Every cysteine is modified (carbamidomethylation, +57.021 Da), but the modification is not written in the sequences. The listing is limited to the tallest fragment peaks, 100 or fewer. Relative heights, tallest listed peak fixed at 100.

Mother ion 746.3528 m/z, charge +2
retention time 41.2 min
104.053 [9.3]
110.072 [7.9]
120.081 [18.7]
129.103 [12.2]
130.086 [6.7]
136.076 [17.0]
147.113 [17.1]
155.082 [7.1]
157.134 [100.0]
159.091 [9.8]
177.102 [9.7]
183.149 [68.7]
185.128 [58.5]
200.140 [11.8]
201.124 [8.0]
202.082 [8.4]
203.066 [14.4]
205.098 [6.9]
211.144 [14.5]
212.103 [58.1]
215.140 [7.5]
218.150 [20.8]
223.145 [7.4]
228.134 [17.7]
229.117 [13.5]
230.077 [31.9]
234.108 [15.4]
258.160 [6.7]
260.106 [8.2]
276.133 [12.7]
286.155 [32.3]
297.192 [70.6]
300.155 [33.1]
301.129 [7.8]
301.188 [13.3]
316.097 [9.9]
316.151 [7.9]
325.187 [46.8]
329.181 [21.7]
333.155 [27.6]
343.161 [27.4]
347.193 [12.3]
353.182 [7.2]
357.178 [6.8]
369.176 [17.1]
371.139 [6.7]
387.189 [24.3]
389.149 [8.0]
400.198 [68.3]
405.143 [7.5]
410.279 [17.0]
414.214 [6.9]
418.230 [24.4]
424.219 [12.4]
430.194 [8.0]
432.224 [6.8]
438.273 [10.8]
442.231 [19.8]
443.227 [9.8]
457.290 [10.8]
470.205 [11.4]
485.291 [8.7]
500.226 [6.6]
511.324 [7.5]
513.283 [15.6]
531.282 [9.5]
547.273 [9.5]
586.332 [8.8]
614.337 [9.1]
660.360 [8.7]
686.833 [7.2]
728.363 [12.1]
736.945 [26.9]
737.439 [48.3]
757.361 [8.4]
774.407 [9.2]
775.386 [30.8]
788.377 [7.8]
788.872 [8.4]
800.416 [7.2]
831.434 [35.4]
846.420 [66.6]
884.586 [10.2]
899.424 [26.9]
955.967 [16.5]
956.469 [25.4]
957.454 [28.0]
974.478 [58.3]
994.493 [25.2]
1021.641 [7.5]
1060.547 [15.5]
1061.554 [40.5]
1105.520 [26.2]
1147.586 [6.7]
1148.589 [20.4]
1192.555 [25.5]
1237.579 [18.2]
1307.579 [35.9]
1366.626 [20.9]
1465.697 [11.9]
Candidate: ALDSMQAS(fo)LEAEAK
Probability: 0.90
Modified residues: formylation on S8 | Chemical formula: C61H102N16O25S | Calculated mass: 1490.6923 Da | Precursor mass error: -0.8 ppm | Share of listed intensity explained: 35% | Bond coverage: 12 of 13 | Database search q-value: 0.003 | From protein: Myosin heavy chain, muscle (PSYICH_LOCUS1747, A0A9P0CBR1) | Residues: 1590-1603 | Organism: Psylliodes chrysocephalus | Observed mass: 1490.691 Da
Explained peaks: y1 +K 147.113 | y2 +A 218.150 | y3 +E 347.193 | y4 +A 418.230 | y5 +E 547.273 | y6 +L 660.360 | y7 +S(fo) 775.386 | y8 +A 846.420 | y9 +Q 974.478 | y10 +M 1105.520 | y11 +S 1192.555 | y12 +D 1307.579 | b2 +AL 185.128 | b3 +D 300.155 | b4 +S 387.189 | y1-H2O 129.103 | y1-NH3 130.086 | y2-H2O 200.140 | y2-NH3 201.124 | y3-H2O 329.181 | y9-H2O 956.469 | y9-NH3 957.454 | b4-H2O 369.176 | a2 157.134 | LDS internal 316.151 | imm(M) 104.053

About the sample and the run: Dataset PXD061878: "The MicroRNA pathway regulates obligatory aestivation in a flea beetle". The specimen is from Psylliodes chrysocephalus. Enzymatic digestion was performed using trypsin. Acquired on Q Exactive with HCD.